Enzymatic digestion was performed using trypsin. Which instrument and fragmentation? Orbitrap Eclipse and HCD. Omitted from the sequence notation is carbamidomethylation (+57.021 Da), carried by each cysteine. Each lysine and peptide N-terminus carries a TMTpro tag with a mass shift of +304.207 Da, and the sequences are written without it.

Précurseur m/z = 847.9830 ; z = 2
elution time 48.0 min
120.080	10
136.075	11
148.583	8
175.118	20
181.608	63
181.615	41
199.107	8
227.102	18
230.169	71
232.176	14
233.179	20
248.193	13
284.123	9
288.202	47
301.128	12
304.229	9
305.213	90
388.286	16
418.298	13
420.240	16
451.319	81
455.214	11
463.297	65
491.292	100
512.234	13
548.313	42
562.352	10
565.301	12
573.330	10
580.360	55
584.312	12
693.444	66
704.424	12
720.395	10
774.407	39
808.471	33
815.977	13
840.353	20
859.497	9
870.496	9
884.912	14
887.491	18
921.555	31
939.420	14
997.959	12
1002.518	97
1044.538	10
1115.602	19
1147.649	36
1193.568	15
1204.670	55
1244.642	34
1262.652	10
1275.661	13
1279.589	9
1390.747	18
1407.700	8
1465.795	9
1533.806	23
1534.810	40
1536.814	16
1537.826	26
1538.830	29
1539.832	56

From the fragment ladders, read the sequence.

Charge 2+ and m/z 847.9830 put the neutral mass of the precursor at 1693.951 Da.

Here is the y series, read from the C-terminus and starting from water plus a proton (19.018):
y1 451.319: +432.301 = K(+304.21)
y2 580.360: +129.041 = E
y3 693.444: +113.084 = L/I
y4 808.471: +115.027 = D
y5 921.555: +113.084 = L/I
y7 1147.649: +226.094 = a mass that would fit E + P
y8 1204.670: +57.021 = G
Delta mass, final y ion to intact peptide (MH+): 490.29 = W with the terminal +304.21

b series, N-terminal end first, starting from the mass of a proton (1.007):
b1 491.292: +490.285 = W with the terminal +304.21
b2 548.313: +57.021 = G
b4 774.407: +226.094 = a mass that would fit E + P
b5 887.491: +113.084 = L/I
b6 1002.518: +115.027 = D
b7 1115.602: +113.084 = L/I
b8 1244.642: +129.040 = E
The whole peptide (MH+ - H2O) lies 432.31 above the last b ion, matching K(+304.21)

The steps fix WG[226.094]LDLEK, where a mass stands for residues that they leave open. L is written for L/I.

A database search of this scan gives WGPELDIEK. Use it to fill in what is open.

PE accounts for the 226.094 gap (calc. 226.095).
Its calculated mass is 1693.954 Da, and the precursor gives 1693.951.

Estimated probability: 99%
Fragment matches: 451.32 -> y1, 580.36 -> y2, 693.44 -> y3, 808.47 -> y4, 921.56 -> y5, 1147.65 -> y7, 1204.67 -> y8, 491.29 -> b1, 548.31 -> b2, 774.41 -> b4, 887.49 -> b5, 1002.52 -> b6, 1115.60 -> b7, 1244.64 -> b8, 562.35 -> y2-H2O, 463.30 -> a1, 859.50 -> a5, 199.11 -> internal PE-CO, 227.10 -> internal PE, 284.12 -> internal GPE, 455.21 -> internal PELD, 305.21 -> whole tag